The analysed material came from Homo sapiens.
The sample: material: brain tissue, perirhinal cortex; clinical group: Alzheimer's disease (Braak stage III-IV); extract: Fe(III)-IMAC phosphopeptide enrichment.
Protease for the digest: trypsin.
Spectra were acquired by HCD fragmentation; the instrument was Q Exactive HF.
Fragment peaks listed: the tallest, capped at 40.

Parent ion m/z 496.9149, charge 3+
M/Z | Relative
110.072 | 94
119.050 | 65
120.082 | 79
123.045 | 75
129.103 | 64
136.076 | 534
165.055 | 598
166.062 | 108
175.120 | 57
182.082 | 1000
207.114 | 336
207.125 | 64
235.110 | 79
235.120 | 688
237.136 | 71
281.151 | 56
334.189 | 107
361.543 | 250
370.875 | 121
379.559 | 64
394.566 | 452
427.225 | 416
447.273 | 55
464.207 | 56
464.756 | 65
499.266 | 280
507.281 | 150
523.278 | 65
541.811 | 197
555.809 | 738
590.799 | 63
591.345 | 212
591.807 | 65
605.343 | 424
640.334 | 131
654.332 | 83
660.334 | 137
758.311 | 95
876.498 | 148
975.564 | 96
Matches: {"PHVLSHKES[Phospho]LVY": 0.80, "PHVLS[Phospho]HKESLVY": 0.20}
Protein's organism: Homo sapiens
Peak identities, taking the likeliest candidate: 110.07 [immonium H] | 136.08 [immonium Y] | 182.08 [y1] | 207.13 [a2] | 235.12 [b2] | 237.14 [internal HV] | 281.15 [y2] | 334.19 [b3] | 447.27 [b4] | 464.76 [b8 2+] | 499.27 [b9-H3PO4 2+] | 555.81 [b10-H3PO4 2+] | 605.34 [b11-H3PO4 2+] | 654.33 [b11 2+]